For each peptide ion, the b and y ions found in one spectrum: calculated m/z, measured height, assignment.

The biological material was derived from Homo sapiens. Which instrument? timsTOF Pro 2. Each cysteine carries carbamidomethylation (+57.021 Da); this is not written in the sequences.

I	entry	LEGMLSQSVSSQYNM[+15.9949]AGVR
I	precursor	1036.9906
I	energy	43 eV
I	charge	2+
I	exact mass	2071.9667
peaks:
300.155|1.000 = b3
402.246|0.562 = y4
431.196|0.953 = b4
544.280|0.234 = b5
549.281|0.734 = y5
631.312|0.328 = b6
663.324|0.188 = y6
759.371|0.391 = b7
826.388|0.797 = y7
945.471|0.344 = b9
1032.503|0.719 = b10
1041.478|0.891 = y9
1128.510|0.609 = y10
1227.579|0.375 = y11
1247.594|0.156 = b12
1314.611|0.156 = y12
1529.701|0.547 = y14
1642.785|0.156 = y15

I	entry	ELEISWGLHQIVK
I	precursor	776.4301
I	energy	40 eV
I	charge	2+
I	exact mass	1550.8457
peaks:
243.134|1.000 = b2
246.181|0.194 = y2
359.265|0.149 = y3
372.177|0.776 = b3
485.261|0.672 = b4
487.324|0.597 = y4
624.383|0.343 = y5
794.488|0.672 = y7
980.568|0.851 = y8
1065.536|0.672 = b9
1067.600|0.702 = y9
1180.684|0.478 = y10
1193.595|0.194 = b10
1309.726|0.507 = y11

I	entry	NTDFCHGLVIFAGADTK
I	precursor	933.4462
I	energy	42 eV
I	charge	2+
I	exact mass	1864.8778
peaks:
434.225|0.197 = y4
478.193|0.180 = b4
491.246|0.426 = y5
562.283|0.180 = y6
775.283|0.213 = b6
822.436|0.508 = y8
921.504|0.443 = y9
1034.588|0.164 = y10
1091.609|0.164 = y11
1157.541|1.000 = b10

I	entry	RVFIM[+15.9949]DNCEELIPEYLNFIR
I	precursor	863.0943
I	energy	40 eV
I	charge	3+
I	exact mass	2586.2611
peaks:
288.203|0.109 = y2
403.245|0.198 = b3
435.271|0.198 = y3
446.721|0.113 = b7^2
516.329|0.495 = b4
526.282|0.727 = y8^2
526.736|0.302 = b8^2
549.314|0.118 = y4
582.824|0.165 = y9^2
591.258|0.425 = b9^2
655.779|0.330 = b10^2
662.398|0.377 = y5
663.365|0.264 = b5
712.321|0.222 = b11^2
768.863|0.283 = b12^2
778.392|0.193 = b6
825.462|0.278 = y6
892.435|0.170 = b7
954.504|0.260 = y7
1051.557|1.000 = y8
1052.465|0.061 = b8
1150.540|0.118 = b18^2
1164.641|0.118 = y9
1181.508|0.057 = b9
1216.087|0.047 = y19^2
1277.725|0.260 = y10
1310.550|0.358 = b10
1406.768|0.047 = y11
1423.634|0.283 = b11
1535.810|0.099 = y12
1536.719|0.193 = b12

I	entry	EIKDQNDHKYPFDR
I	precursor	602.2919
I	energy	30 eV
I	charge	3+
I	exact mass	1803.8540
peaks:
371.229|0.141 = b3
481.746|0.385 = y7^2
486.256|0.513 = b4
534.267|0.853 = y4
554.773|0.154 = b9^2
596.281|1.000 = y9^2
660.310|0.263 = y10^2
697.330|0.359 = y5
717.823|0.353 = y11^2
758.365|0.173 = b12^2
781.871|0.256 = y12^2
825.425|0.077 = y6
843.384|0.141 = b7
962.484|0.250 = y7
980.443|0.289 = b8
1191.554|0.154 = y9

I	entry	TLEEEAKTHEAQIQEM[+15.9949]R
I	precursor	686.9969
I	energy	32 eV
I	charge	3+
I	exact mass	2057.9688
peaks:
322.154|0.663 = y2
344.182|0.109 = b3
473.224|0.696 = b4
579.255|0.261 = y4
579.272|0.554 = y9^2
584.778|0.261 = b10^2
620.296|0.620 = b11^2
629.796|1.000 = y10^2
692.340|0.772 = y5
693.843|0.402 = y11^2
729.362|0.467 = y12^2
820.398|0.304 = y6
858.404|0.924 = y14^2
891.435|0.239 = y7
922.926|0.761 = y15^2
1020.478|0.435 = y8
1258.584|0.228 = y10

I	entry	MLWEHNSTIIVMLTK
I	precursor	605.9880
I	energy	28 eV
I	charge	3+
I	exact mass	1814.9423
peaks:
361.245|1.000 = y3
492.285|0.120 = y4
591.353|0.277 = y5
662.840|0.349 = b11^2
704.438|0.301 = y6
786.416|0.614 = y13^2
1112.519|0.843 = b9
1119.644|0.133 = y10

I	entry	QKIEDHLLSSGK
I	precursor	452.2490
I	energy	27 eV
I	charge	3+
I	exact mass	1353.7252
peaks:
291.166|0.818 = y3
371.216|0.545 = y7^2
378.198|0.636 = y4
428.730|0.937 = y8^2
491.282|1.000 = y5
493.251|0.391 = y9^2
549.793|0.664 = y10^2
604.366|0.718 = y6
613.841|0.236 = y11^2
1098.579|0.227 = y10

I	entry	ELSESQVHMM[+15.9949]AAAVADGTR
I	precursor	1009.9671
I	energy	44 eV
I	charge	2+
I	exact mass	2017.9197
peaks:
333.188|0.625 = y3
459.209|0.675 = b4
519.252|1.000 = y5
618.321|0.325 = y6
674.299|0.375 = b6
910.427|0.513 = b8
978.467|0.638 = y10

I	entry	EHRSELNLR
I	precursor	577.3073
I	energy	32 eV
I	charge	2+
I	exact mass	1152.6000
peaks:
267.109|0.173 = b2
288.203|0.209 = y2
402.246|0.201 = y3
423.210|0.353 = b3
510.242|0.734 = b4
515.330|0.971 = y4
639.284|0.540 = b5
644.373|0.302 = y5
731.405|1.000 = y6
752.369|0.072 = b6
866.411|0.209 = b7
887.506|0.079 = y7
979.496|0.158 = b8

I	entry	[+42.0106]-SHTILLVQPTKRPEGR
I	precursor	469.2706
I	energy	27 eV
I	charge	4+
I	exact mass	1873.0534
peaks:
232.140|0.221 = y2
361.183|0.294 = y3
368.156|0.434 = b3
422.243|0.574 = y7^2
458.236|0.676 = y4
470.770|0.868 = y8^2
481.241|0.537 = b4
534.799|0.551 = y9^2
584.333|0.287 = y10^2
594.325|1.000 = b5
707.409|0.169 = b6
806.477|0.162 = b7
940.532|0.250 = y8

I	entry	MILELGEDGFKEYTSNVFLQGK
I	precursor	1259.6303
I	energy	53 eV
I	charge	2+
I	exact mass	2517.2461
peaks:
445.277|0.962 = y4
487.258|0.415 = b4
592.345|0.849 = y5
600.343|1.000 = b5
958.455|1.000 = b9
1525.724|0.415 = b13
1617.827|0.434 = y14

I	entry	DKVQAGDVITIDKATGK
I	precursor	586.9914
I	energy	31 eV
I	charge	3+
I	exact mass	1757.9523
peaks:
244.129|1.000 = b2
305.182|0.308 = y3
343.198|0.423 = b3
376.219|0.346 = y4
407.209|0.508 = b8^2
417.240|0.392 = y8^2
471.256|0.092 = b4
473.782|0.185 = y9^2
504.314|0.238 = y5
514.275|0.092 = b10^2
523.316|0.785 = y10^2
542.293|0.077 = b5
599.315|0.077 = b6
609.340|0.400 = y12^2
619.341|0.454 = y6
644.859|0.308 = y13^2
692.378|0.708 = b13^2
714.342|0.346 = b7
732.425|0.300 = y7
758.422|0.092 = y15^2
813.410|0.731 = b8
833.473|0.516 = y8
926.494|0.369 = b9
946.557|0.169 = y9
1027.542|0.077 = b10
1045.625|0.323 = y10
1160.652|0.323 = y11
1217.674|0.200 = y12
1288.711|0.223 = y13